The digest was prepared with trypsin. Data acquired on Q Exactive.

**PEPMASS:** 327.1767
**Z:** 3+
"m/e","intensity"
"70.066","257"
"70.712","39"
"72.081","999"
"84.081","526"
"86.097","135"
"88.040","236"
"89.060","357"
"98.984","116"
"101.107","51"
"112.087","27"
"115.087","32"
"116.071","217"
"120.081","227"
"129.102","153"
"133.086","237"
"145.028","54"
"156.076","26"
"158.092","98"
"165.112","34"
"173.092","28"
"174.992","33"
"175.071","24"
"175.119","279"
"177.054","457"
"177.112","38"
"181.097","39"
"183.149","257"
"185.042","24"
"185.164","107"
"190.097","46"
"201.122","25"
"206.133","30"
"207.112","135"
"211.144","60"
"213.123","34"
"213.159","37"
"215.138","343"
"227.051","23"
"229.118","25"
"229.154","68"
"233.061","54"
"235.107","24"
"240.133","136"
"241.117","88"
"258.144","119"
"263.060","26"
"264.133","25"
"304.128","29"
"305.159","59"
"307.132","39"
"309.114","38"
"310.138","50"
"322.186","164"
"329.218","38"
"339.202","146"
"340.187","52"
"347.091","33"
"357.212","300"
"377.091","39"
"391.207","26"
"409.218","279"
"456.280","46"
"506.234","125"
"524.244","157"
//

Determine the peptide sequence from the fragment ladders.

Neutral precursor mass: 978.508 Da, from m/z 327.1767 at charge 3+.

y series, read from the C-terminus, starting from water plus a proton (19.018):
y1 175.119: +156.101 = R
y2 322.186: +147.067 = F
y3 409.218: +87.032 = S
y4 524.244: +115.026 = D
Remaining mass between the last y ion and MH+: 455.27 = a gap, not read here

b series, read from the N-terminus, beginning at a proton (1.007):
b2 258.144: +257.137 = perhaps E + K, or R + T (order unknown)
b3 357.212: +99.068 = V
b4 456.280: +99.068 = V

Reading, N- to C-terminus: (257.137 Da)VVDSFR (unresolved stretches are given as masses).

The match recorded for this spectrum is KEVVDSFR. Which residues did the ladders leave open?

257.137 Da is KE, whose residues add up to 257.138.
The whole peptide comes to 978.513 Da, against 978.508 measured.

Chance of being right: 0.99
Identified fragments: y1 +R at 175.119 | y2 +F at 322.186 | y3 +S at 409.218 | y4 +D at 524.244 | b2 +KE at 258.144 | b3 +V at 357.212 | b4 +V at 456.280 | y1-NH3 at 158.092 | y2-NH3 at 305.159 | y3-H2O at 391.207 | y4-H2O at 506.234 | b2-H2O at 240.133 | b2-NH3 at 241.117 | b3-H2O at 339.202 | b3-NH3 at 340.187 | a1 at 101.107 | a3 at 329.218 | EV-CO internal at 201.122 | SF-CO internal at 207.112 | EV internal at 229.118 | SF internal at 235.107 | V immonium at 72.081 | K-NH3 immonium at 84.081 | D immonium at 88.040 | R-NH3 immonium at 112.087 | F immonium at 120.081